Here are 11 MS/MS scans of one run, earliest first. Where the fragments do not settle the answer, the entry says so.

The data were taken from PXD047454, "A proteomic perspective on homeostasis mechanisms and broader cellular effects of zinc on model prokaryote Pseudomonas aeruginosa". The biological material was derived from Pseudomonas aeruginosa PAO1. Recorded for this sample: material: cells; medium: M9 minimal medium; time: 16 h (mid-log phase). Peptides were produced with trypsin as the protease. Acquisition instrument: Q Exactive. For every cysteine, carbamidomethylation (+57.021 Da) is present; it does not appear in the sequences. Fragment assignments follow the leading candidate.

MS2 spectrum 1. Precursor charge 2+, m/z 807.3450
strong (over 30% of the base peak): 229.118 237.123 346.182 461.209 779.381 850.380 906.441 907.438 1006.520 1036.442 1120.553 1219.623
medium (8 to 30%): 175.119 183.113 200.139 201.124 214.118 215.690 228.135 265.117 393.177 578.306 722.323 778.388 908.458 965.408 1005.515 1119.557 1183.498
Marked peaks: y1 at 175.12; a2 at 201.12; b2 at 229.12; y3 at 346.18; y4 at 461.21; y6 at 722.32; y7 at 850.38; y8 at 965.41; y9 at 1036.44
Best match: LDSDFADQNFN[+0.9840]GNR
Confidence: secure
Lower-ranked matches: nothing close
PTMs: deamidation on N11
Calculated mass: 1612.6754 Da
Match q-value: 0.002
Protein match: Probable outer membrane protein (PA2760, Q9I083)

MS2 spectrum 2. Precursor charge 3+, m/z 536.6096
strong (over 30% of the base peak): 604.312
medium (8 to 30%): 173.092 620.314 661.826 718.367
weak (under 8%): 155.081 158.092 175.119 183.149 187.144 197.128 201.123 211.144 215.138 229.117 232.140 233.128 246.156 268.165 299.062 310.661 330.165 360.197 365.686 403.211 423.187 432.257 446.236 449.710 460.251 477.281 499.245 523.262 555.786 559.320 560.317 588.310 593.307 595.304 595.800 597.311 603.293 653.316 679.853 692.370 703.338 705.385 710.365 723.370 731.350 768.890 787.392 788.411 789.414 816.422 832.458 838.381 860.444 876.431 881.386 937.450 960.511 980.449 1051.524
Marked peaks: nothing assigned
Best match: no peptide assigned

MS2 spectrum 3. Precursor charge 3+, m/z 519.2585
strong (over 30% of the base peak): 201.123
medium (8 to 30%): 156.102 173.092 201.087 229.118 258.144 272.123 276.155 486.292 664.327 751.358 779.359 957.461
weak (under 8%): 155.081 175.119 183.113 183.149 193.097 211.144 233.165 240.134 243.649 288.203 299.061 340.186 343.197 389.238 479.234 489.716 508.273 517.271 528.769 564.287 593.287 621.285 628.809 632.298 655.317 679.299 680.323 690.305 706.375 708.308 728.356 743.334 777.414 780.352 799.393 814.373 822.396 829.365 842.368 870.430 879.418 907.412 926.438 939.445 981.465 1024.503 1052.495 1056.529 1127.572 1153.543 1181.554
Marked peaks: nothing assigned
Best match: unknown

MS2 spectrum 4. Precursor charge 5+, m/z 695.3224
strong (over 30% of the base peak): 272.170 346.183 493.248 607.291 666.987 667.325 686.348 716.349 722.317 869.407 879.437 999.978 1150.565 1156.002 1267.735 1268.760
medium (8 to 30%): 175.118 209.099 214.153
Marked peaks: y1 at 175.12; y3 at 346.18; y4 at 493.25; y5 at 607.29; b18+++ at 666.99; b18+++ 13C at 667.33; y6 at 722.32; b18++ at 999.98
Best match: PAKPNRPPEVDGNRDPEEFLDDDFDNFGNR
Confidence: uncertain
Lower-ranked matches: nothing close

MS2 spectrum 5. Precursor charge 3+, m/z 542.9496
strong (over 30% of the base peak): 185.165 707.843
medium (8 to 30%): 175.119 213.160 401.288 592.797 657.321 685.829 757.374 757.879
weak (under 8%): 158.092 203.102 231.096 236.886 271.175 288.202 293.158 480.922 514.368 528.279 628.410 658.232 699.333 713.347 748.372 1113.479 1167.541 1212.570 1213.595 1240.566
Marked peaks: y1-NH3 at 158.09; y1 at 175.12; a2 at 185.17; int. TE-CO at 203.10; b2 at 213.16; int. TE at 231.10; y2-NH3 at 271.18; y2 at 288.20; y3 at 401.29; y4 at 514.37; y8++ at 528.28; y9++ at 592.80; y5 at 628.41; y10++ at 657.32; y11-NH3++ at 699.33; y11++ at 707.84; y12-H2O++ at 748.37; y12++ at 757.37; y12++ 13C at 757.88; b9 at 1113.48
Best match: LVTEEEFENIIIR plus a sodium ion in place of a proton (+21.982 Da), site not determined
Confidence: probable
Lower-ranked matches: nothing close
Protein match: Efflux pump membrane transporter (mexF, Q9I0Y8)

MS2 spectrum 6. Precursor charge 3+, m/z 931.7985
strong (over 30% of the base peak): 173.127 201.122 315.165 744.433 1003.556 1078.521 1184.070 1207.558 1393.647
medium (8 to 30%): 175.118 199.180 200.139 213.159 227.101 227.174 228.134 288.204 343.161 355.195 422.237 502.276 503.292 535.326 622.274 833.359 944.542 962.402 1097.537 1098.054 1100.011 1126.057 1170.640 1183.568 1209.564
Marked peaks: a2 at 173.13; y2-H2O at 200.14; b2 at 201.12; b3 at 315.17; int. NLD at 343.16; y4 at 422.24; y10++ at 502.28; y5 at 535.33; y10 at 1003.56; y22++ at 1097.54; y23++ at 1126.06; y24++ at 1183.57; y24++ 13C at 1184.07
Best match: TVNLDGPPLQAAFDASGNPTQAALGFAK with a sodium ion in place of a proton (+21.982 Da) (unlocalised)
Confidence: uncertain
Lower-ranked matches: nothing close

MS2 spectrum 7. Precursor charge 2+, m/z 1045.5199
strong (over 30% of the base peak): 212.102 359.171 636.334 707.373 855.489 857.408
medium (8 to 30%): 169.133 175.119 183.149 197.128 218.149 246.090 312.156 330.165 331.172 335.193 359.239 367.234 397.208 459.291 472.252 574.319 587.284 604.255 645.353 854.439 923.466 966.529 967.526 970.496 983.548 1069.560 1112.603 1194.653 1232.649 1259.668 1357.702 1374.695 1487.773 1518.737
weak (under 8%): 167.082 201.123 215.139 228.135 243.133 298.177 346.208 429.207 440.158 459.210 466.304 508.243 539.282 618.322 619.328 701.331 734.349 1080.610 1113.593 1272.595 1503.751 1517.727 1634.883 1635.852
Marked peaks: b2-H2O at 197.13; b2 at 215.14; b3-H2O at 312.16; b3 at 330.17; y3 at 335.19; int. TDLE at 459.21; y5 at 539.28; y6-H2O at 618.32; y6-H2O 13C at 619.33; y6 at 636.33; y7 at 707.37; y8 at 854.44; y9 at 967.53; y10 at 1080.61; y11 at 1194.65; y12 at 1357.70; y13 at 1517.73; y13 13C at 1518.74
Best match: LTDLECYNLIFAPGFSTK with an M+1 precursor
Confidence: secure
Lower-ranked matches: nothing close
PTMs: only the fixed ones
Calculated mass: 2088.0238 Da
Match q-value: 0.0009
Protein match: Chemotaxis protein CheA (PA1458, G3XCT6)

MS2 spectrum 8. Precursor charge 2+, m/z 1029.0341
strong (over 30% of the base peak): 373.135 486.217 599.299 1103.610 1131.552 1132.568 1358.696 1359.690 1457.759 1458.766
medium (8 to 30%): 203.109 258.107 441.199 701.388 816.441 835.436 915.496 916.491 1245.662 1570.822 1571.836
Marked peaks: b3 at 258.11; b4 at 373.14; b5 at 486.22; b6 at 599.30; y7 at 701.39; y9 at 915.50; y9 13C at 916.49; y11 at 1131.55; y13 at 1358.70; y13 13C at 1359.69; y14 at 1457.76; y14 13C at 1458.77; y15 at 1570.82; y15 13C at 1571.84
Best match: DAADLLVNLTDVDEAAALAR with an M+1 precursor
Confidence: probable
Lower-ranked matches: nothing close
PTMs: none
Calculated mass: 2055.0484 Da
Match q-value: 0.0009
Protein match: Haem-oxygenase-associated N-terminal helices domain-containing protein (PA3518, Q9HY91)

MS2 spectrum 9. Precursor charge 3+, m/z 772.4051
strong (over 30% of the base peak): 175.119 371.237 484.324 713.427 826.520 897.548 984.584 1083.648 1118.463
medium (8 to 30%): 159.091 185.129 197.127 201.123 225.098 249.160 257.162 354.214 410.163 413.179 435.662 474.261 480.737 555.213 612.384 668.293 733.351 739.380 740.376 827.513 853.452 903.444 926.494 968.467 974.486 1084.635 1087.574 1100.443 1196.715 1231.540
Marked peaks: y1 at 175.12; int. AL at 185.13; int. PV at 197.13; y2-NH3 at 257.16; y3-NH3 at 354.21; y3 at 371.24; b5-H2O at 410.16; y4 at 484.32; y5 at 612.38; y6 at 713.43; y7 at 826.52; y8 at 897.55; y9 at 984.58; y10 at 1083.65; b12-H2O at 1100.44; b12 at 1118.46; y11 at 1196.72; b13 at 1231.54
Best match: DGPSAGIGMCTALVSAITQIPVR with an M+1 precursor
Confidence: probable
Lower-ranked matches: nothing close
PTMs: only the fixed ones
Calculated mass: 2313.1821 Da
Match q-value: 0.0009

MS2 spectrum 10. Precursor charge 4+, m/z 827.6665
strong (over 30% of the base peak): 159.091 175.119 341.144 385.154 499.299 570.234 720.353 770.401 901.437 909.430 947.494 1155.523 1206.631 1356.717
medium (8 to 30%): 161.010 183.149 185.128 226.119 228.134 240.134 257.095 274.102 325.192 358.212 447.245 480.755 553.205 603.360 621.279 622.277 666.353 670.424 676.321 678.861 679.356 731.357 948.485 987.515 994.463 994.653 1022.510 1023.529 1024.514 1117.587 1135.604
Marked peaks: imm(W) at 159.09; a2 at 183.15; int. PQD at 341.14; y6 at 666.35; b14++ at 731.36; b17++ at 901.44; y8 at 909.43; b18++ at 994.46; y9 at 1022.51; y10-H2O at 1117.59; y10 at 1135.60; y11 at 1206.63
Best match: IPDTHLVMHGSSSVPQDWLAIINEYGGEIK with an M+1 precursor
Confidence: probable
Lower-ranked matches: nothing close
PTMs: none
Calculated mass: 3305.6391 Da
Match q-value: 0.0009
Protein match: Fructose-bisphosphate aldolase (fba, Q9I5Y1)

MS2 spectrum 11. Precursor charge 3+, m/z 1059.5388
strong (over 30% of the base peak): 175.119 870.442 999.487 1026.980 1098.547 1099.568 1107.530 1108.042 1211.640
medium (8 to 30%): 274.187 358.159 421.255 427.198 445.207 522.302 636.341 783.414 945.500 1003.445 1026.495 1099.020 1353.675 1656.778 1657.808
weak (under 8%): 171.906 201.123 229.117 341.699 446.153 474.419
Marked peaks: y1 at 175.12; int. IS at 201.12; int. VE at 229.12; y2 at 274.19; int. DEL at 358.16; y3 at 421.26; int. PPYS at 445.21; int. SNDE at 446.15; y4 at 522.30; y5 at 636.34; y6 at 783.41; y7 at 870.44; b10-H2O at 945.50; y8 at 999.49; y9 at 1098.55; y19-NH3++ at 1099.02; y19++ at 1107.53; y10 at 1211.64; y14 at 1656.78
Best match: AVISGTGLYTPPYSISNDELVESFNTFVR
Confidence: probable
Lower-ranked matches: nothing close
PTMs: none
Calculated mass: 3175.5714 Da
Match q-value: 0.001